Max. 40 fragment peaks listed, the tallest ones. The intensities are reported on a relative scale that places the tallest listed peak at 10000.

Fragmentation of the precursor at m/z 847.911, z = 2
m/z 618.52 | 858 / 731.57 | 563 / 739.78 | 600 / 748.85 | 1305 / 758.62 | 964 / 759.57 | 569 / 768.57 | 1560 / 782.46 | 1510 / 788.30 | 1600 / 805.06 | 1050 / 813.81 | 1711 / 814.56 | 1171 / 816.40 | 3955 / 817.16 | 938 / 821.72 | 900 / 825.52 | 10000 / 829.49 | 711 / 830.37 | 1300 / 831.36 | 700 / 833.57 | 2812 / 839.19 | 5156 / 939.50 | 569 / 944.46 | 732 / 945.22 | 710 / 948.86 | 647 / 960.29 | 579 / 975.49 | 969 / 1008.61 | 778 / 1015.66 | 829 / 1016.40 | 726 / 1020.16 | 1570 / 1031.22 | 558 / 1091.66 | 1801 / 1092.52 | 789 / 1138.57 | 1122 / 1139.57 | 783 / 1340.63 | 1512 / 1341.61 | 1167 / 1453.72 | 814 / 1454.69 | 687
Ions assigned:
618.52  y10-H2O++ or y5
731.57  y6
829.49  y7-NH3
839.19  precursor-H2O++
975.49  y8
1138.57  y9
1139.57  y9 iso1
1340.63  y11
1341.61  y11 iso1
1453.72  y12
1454.69  y12 iso1
Candidates:
1. QLISDYEDIEEVNK	very likely, 90%
Calculated mass: 1693.8047 Da
Explained intensity: 25%
Cleavages seen: 5 of 13
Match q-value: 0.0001
Taxon: Chlamydomonas reinhardtii
Neutral mass: 1693.807 Da
Order taken from the database: Q1-L2, S4-D5, E7-D8, I9-K14

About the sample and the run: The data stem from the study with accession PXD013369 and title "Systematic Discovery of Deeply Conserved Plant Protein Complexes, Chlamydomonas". This one is from Chlamydomonas reinhardtii. Sample details: run type: fraction series; material: whole cells; fraction: 50. Enzyme: trypsin. The experiment used CID for fragmentation. Fragment m/z values are accurate only to about 0.5.